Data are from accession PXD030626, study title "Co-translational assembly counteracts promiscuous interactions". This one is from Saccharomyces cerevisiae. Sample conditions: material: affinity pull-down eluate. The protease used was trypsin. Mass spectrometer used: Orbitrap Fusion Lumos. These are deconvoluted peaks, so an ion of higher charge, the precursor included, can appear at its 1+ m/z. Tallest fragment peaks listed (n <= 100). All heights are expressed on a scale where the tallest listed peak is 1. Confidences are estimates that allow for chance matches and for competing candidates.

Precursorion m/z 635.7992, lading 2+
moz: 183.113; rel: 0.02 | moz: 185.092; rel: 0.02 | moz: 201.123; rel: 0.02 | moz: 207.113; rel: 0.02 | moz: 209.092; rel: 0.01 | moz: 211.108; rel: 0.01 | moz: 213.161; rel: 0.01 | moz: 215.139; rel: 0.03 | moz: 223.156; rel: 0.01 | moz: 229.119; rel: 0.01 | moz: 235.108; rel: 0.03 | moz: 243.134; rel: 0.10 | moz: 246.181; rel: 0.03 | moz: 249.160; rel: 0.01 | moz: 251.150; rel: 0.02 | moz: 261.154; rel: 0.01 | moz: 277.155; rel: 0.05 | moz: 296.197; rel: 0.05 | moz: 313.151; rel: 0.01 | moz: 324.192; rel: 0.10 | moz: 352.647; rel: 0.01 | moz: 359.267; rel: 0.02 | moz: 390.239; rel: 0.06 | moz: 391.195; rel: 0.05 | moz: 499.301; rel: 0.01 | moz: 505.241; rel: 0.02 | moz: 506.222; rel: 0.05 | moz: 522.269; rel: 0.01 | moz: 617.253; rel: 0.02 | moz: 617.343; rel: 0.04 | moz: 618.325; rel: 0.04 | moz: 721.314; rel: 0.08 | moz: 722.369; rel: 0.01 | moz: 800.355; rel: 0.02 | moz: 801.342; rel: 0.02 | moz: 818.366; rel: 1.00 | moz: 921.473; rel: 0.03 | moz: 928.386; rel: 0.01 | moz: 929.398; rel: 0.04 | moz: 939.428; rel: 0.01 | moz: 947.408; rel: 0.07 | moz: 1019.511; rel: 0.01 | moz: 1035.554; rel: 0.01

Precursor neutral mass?
It is 1269.584 Da, since (m/z − 1.00728) × 2 gives that value.

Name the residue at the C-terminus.
R, arginine.

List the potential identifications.
(-17.03)-QVIEPSQDSER [99%]

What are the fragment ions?
y7: 818.366
internal-IE: 243.134
b3: 324.192
y6: 721.314
y8: 947.408
y3: 391.195
y4: 506.222
a3: 296.197
y8-H2O: 929.398
internal-IE-CO: 215.139
y7-H2O: 800.355
y7-NH3: 801.342
internal-PS: 185.092
y5-NH3: 617.253
a2: 183.113
b2: 211.108
internal-VI: 213.161
y6-NH3^2+: 352.647
internal-PSQ: 313.151

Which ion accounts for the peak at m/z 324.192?
m/z 324.192, ion b3, the first 3 residues (QVI), charge 1+.